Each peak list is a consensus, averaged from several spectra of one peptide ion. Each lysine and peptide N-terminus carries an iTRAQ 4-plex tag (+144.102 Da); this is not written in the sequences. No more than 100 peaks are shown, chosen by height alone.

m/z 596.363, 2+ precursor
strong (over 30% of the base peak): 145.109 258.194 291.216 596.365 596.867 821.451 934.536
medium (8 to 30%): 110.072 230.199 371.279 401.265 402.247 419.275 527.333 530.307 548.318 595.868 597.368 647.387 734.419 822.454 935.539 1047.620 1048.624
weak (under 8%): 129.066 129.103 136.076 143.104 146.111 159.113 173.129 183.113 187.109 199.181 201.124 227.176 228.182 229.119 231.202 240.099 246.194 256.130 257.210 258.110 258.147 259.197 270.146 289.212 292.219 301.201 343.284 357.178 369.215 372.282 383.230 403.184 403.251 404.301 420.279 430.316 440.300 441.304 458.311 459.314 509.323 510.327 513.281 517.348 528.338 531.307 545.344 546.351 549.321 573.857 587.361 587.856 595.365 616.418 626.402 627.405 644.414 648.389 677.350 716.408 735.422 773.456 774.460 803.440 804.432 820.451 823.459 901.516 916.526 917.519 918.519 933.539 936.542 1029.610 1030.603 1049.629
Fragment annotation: {"145.109": "cleaved tag", "596.365": "prec 2+", "291.216": "y1", "596.867": "prec 2+ isotope", "258.194": "b1", "821.451": "y6", "934.536": "y7", "419.275": "y2", "548.318": "y3", "230.199": "a1", "402.247": "y2-NH3", "734.419": "y5", "597.368": "prec 2+ 2nd isotope", "935.539": "y7 isotope", "822.454": "y6 isotope", "371.279": "b2", "647.387": "y4", "530.307": "y3-H2O", "527.333": "b4-H2O", "401.265": "y2-H2O", "458.311": "b3", "626.402": "b5-H2O", "440.300": "b3-H2O", "545.344": "b4", "735.422": "y5 isotope", "773.456": "b6", "587.361": "prec-H2O 2+", "173.129": "internal-IS-CO", "549.321": "y3 isotope", "587.856": "prec-H2O 2+ isotope", "292.219": "y1 isotope", "803.440": "y6-H2O", "648.389": "y4 isotope", "403.251": "y2-NH3 isotope", "420.279": "y2 isotope", "936.542": "y7 2nd isotope", "259.197": "b1 isotope", "916.526": "y7-H2O", "804.432": "y6-NH3", "823.459": "y6 2nd isotope", "403.184": "internal-SSVE", "531.307": "y3-H2O isotope", "917.519": "y7-H2O isotope", "240.099": "internal-EQ-H2O", "528.338": "b4-H2O isotope", "627.405": "b5-H2O isotope", "201.124": "internal-IS", "146.111": "cleaved tag isotope", "343.284": "a2", "231.202": "a1 isotope", "774.460": "b6 isotope", "644.414": "b5", "372.282": "b2 isotope", "229.119": "internal-VE", "258.110": "internal-EQ", "459.314": "b3 isotope", "441.304": "b3-H2O isotope", "187.109": "internal-SV", "430.316": "a3", "716.408": "y5-H2O", "901.516": "b7", "517.348": "a4", "357.178": "internal-VEQ", "159.113": "internal-SV-CO", "546.351": "b4 isotope", "183.113": "internal-IS-H2O", "616.418": "a5", "918.519": "y7-H2O 2nd isotope"}
Shortlist:
  IISSVEQK (firm, 99%)
PTMs: only the fixed ones
Formula: C47[13C]6H94N12[15N]2O16
Monoisotopic mass: 1190.7114 Da
Intensity explained: 85%
Bond coverage: 7 of 7
From protein: 14-3-3 protein I (14-3-3I, C0H4V6)
Position in protein: 74-81
Taxon: Plasmodium falciparum

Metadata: The biological source of the sample is Plasmodium falciparum. The technique used to fragment the peptides was HCD.